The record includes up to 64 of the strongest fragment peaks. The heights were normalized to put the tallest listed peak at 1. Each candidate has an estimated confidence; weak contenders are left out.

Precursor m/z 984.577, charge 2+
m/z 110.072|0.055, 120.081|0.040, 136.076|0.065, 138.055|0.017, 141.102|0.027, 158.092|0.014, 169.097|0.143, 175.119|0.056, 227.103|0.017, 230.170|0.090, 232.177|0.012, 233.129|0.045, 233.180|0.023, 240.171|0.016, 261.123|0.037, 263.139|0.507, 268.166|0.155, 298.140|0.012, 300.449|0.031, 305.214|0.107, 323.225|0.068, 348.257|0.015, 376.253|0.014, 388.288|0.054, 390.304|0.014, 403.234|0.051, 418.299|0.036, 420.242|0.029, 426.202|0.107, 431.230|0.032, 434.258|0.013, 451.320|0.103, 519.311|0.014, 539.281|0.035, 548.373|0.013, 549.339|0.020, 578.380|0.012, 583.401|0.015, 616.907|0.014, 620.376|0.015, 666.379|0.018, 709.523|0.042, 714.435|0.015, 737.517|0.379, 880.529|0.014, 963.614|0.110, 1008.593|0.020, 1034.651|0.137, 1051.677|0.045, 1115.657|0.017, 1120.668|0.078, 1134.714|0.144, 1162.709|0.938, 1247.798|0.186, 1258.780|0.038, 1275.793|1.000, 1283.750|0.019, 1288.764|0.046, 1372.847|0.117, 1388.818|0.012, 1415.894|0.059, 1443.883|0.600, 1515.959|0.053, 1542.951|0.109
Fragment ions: y2 +PF (263.139) | y3 +Y (426.202) | b1 +(tmtpro)-K(tmtpro) (737.517) | b3 +PE (963.614) | b4 +A (1034.651) | b5 +Q (1162.709) | b6 +L (1275.793) | b7 +P (1372.847) | b8 +A (1443.883) | b9 +V (1542.951) | a1 (709.523) | a5 (1134.714) | a6 (1247.798) | a8 (1415.894) | internal-PA-CO (141.102) | internal-PA (169.097) | internal-PE (227.103) | internal-YP-CO (233.129) | internal-YP (261.123) | internal-PAV (268.166) | internal-PEA (298.140) | internal-PAVY (431.230) | internal-PEAQL (539.281) | Imm-F (120.081) | Imm-Y (136.076) | whole tag (305.214)
Sequence: (tmtpro)-K(tmtpro)PEAQLPAVYPF [confident, 99%]
Modifications: a TMTpro tag on the N-terminus and a TMTpro tag on K1; Calculated monoisotopic mass: 1967.1377 Da; Taxon: Homo sapiens; Termini: one end was not made by the enzyme

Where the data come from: In terms of species, the sample is from Homo sapiens. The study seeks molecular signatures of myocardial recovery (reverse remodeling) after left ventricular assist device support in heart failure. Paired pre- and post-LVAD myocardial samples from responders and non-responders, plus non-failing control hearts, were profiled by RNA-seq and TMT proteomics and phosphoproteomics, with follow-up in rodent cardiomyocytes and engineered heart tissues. The digesting enzyme was trypsin. MS instrument: Q Exactive HF-X. Fragments with a clear isotope pattern were recalculated as singly charged ions.